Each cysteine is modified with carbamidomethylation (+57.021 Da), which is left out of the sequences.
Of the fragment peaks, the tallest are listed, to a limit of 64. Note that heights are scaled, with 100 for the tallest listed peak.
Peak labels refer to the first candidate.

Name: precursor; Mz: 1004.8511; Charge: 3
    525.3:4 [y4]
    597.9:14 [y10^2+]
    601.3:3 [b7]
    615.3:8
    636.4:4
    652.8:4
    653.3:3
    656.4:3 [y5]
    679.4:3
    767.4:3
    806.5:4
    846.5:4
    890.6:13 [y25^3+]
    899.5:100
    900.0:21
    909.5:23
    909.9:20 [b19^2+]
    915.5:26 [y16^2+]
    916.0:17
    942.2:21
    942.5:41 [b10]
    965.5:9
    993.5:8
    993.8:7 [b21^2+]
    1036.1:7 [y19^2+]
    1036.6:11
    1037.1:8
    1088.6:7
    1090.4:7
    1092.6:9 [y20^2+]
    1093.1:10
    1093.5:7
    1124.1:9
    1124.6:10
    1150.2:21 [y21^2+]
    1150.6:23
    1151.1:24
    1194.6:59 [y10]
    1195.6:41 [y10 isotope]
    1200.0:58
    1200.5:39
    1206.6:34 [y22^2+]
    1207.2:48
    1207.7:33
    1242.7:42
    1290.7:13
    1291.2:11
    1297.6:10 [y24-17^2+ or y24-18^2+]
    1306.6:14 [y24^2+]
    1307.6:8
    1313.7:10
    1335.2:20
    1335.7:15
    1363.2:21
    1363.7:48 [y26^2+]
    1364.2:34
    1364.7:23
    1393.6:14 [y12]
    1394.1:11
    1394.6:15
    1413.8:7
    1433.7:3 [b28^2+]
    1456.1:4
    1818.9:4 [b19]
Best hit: GMVGGQAIDLAAVGHELAQPALEQMHLQK - 0.90
Elemental formula: C130H214N38O40S2 | Theoretical neutral mass: 3011.5321 Da | Explained intensity: 34% | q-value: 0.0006 | Neutral mass: 3011.531 Da

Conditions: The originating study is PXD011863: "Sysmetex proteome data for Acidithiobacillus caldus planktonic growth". This one is from Acidithiobacillus caldus. Recorded for this sample: material: planktonic cells. Proteins were proteolysed with trypsin. The spectra were recorded on LTQ Orbitrap Elite. Fragment tolerance: 0.5 m/z.